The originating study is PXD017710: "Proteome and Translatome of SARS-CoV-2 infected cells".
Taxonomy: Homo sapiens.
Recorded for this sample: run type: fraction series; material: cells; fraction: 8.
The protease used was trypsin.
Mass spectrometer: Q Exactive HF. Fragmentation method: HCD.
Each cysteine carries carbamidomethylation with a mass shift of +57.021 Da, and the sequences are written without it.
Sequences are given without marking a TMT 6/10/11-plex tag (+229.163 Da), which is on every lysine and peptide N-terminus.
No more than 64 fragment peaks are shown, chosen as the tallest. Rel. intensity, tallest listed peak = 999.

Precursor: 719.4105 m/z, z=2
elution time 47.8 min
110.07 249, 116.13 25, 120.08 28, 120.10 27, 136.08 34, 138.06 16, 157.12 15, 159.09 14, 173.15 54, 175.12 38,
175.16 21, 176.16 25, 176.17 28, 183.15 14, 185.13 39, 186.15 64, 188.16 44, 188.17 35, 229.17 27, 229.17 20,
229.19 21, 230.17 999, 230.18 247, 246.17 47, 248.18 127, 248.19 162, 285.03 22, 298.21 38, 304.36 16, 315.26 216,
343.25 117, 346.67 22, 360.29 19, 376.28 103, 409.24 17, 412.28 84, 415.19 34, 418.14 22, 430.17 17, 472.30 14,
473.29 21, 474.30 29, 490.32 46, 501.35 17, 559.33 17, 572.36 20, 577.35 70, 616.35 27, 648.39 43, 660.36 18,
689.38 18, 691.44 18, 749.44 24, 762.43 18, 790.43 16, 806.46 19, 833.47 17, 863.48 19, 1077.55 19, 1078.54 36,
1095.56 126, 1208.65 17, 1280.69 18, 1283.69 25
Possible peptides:
#1 LS(-18.01)YNTASNK [0.90]
Modified residues: dehydration on S2
Elemental formula: C58[13C]8H106N14[15N]2O19
Theoretical neutral mass: 1436.8029 Da
Precursor error: +2.4 ppm
Cleavages seen: 8 of 8
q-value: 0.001
Protein: Large ribosomal subunit protein eL34 (RPL34, P49207)
Position in protein: 11-19
Taxon: Homo sapiens
Order not shown by the fragments: none
Fragment ions:
* 376.28 = y1
* 490.32 = y2
* 577.35 = y3
* 648.39 = y4
* 749.44 = y5
* 863.48 = y6
* 1095.56 = y8
* 343.25 = b1
* 412.28 = b2
* 689.38 = b4
* 790.43 = b5
* 473.29 = y2-NH3
* 1077.55 = y8-H2O
* 1078.54 = y8-NH3
* 315.26 = a1
* 762.43 = a5
* 136.08 = immonium Y
* 230.17 = intact tag